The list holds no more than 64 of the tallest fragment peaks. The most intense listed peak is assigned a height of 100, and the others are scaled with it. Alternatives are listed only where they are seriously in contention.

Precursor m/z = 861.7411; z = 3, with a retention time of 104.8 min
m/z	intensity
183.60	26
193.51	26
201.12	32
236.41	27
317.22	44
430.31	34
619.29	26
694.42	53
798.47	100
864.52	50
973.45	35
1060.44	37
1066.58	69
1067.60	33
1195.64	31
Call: SFM(ox)HVNTSASFYEDSGITYLGIK [0.90]
Mods: oxidation on M3
Chemical formula: C116H171N27O38S
Explained intensity: 51%
Backbone bonds with an ion: 6 of 22
Protein: Dual specificity protein phosphatase 3 (Dusp3, Q9D7X3)
Location: 67-89
Taxon: Mus musculus
What each peak is: 317.22: y3; 430.31: y4; 694.42: y6; 864.52: y8; 1066.58: y10; 1195.64: y11; 1060.44: b10-H2O

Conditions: Material from Mus musculus was analysed. enzyme=trypsin. Run on Orbitrap Exploris 480, fragmented with HCD.